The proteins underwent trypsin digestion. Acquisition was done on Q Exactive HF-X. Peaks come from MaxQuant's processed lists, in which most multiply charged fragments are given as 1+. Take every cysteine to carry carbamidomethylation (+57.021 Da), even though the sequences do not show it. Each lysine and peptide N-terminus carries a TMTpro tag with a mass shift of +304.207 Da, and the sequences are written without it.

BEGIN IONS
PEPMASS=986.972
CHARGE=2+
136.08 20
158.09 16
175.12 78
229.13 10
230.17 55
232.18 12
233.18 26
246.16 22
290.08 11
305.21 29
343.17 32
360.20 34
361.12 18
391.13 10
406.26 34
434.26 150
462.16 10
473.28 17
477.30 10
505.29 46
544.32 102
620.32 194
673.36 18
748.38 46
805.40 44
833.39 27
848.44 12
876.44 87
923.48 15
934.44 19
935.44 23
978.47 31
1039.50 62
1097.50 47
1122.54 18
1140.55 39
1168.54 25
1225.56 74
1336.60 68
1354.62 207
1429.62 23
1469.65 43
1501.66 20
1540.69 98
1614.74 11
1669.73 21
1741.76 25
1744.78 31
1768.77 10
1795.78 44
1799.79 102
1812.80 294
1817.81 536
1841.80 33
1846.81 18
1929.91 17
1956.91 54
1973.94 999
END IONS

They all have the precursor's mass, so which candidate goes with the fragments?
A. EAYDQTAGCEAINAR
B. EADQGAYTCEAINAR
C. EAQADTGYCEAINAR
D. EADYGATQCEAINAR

Select B (EADQGAYTCEAINAR). Count the b and y ions that match: 11 for A, 20 for B, 11 for C and 12 for D.

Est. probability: 0.99
Marked peaks: Y immonium = 136.08; y1-NH3 = 158.09; y1 = 175.12; y2-NH3 = 229.13; y2 = 246.16; whole tag = 305.21; y3-NH3 = 343.17; y3 = 360.20; int(CEA) = 361.12; int(TCE) = 391.13; a1 = 406.26; b1 = 434.26; int(TCEA) = 462.16; y4 = 473.28; a2 = 477.30; b2 = 505.29; y5 = 544.32; b3 = 620.32; y6 = 673.36; b4 = 748.38; b5 = 805.40; y7 = 833.39; a6 = 848.44; b6 = 876.44; y8 = 934.44; parent-NH3^2 = 978.47; b7 = 1039.50; y9 = 1097.50; b8-H2O = 1122.54; b8 = 1140.55; y10 = 1168.54; y11 = 1225.56; y12-NH3 = 1336.60; b10 = 1429.62